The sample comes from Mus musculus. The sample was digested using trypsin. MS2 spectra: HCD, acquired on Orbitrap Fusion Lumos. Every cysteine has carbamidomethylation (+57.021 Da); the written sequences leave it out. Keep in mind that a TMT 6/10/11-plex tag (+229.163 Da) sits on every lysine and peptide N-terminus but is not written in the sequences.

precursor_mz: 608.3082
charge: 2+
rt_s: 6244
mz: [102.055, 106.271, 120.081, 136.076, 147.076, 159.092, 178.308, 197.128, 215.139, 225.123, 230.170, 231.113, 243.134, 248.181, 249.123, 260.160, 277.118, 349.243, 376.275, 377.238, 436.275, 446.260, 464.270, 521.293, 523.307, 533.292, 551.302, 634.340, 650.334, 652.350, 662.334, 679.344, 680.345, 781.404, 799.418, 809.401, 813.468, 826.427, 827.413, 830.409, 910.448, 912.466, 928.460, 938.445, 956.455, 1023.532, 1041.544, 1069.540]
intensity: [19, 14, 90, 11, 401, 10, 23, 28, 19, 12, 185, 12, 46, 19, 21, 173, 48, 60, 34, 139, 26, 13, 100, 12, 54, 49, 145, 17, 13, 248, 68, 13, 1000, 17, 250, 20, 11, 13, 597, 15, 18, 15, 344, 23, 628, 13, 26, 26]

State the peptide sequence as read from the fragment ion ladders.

The uncharged mass of the precursor at m/z 608.3082 (2+) is 1214.602 Da.

b series (read from the N-terminus; start 1.007, a proton):
b1 377.238: +376.231 = F with the terminal +229.16
b2 464.270: +87.032 = S
b3 551.302: +87.032 = S
b4 680.345: +129.043 = E
b5 827.413: +147.068 = F
b6 956.455: +129.042 = E
b7 1069.540: +113.085 = L/I
Taking water and the last b ion from MH+ leaves 128.06 = Q

The peptide matched here is FSSEFELQ; its mass is calculated as 1214.602 Da. The mass differences alone cannot distinguish L from I.

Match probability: 0.99
Peak labels: 147.076 [y1], 260.160 [y2], 377.238 [b1], 464.270 [b2], 551.302 [b3], 680.345 [b4], 827.413 [b5], 956.455 [b6], 1069.540 [b7], 243.134 [y2-NH3], 446.260 [b2-H2O], 533.292 [b3-H2O], 662.334 [b4-H2O], 809.401 [b5-H2O], 938.445 [b6-H2O], 349.243 [a1], 436.275 [a2], 523.307 [a3], 652.350 [a4], 799.418 [a5], 928.460 [a6], 1041.544 [a7], 249.123 [int(EF-CO)], 277.118 [int(EF)], 102.055 [E immonium], 120.081 [F immonium], 230.170 [whole tag]